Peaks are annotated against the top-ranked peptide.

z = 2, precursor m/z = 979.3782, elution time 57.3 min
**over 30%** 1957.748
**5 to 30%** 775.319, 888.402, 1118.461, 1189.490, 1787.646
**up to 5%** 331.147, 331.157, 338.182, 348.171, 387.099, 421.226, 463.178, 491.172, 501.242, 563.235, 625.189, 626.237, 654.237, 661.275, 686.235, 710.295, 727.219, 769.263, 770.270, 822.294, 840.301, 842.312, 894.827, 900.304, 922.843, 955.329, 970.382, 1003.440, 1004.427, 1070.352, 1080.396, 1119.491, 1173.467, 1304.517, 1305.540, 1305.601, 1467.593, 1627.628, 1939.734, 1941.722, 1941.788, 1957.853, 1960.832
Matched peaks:
mz,ion
331.147,b3
338.182,y2
463.178,a4
491.172,b4
501.242,y3
654.237,b5
661.275,y4
769.263,b6
775.319,y5
822.294,b7-H2O
840.301,b7
888.402,y6
922.843,y14++
955.329,b8
970.382,precursor-H2O++
1003.440,y7
1070.352,b9
1118.461,y8
1189.490,y9
1304.517,y10
1467.593,y11
1627.628,y12
1787.646,y13
1957.748,precursor
Best hit: LGC[+57.0215]C[+57.0215]YDADDLNC[+57.0215]YYR
Conf.: confident
PTMs: carbamidomethylation on C3, carbamidomethylation on C4 and carbamidomethylation on C12 | Elemental formula: C81H116N22O29S3 | Precursor error: -1.1 ppm | Bonds covered: 13 of 14

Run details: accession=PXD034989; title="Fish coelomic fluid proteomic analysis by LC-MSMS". Proteolytic enzyme: trypsin. Run on timsTOF Pro.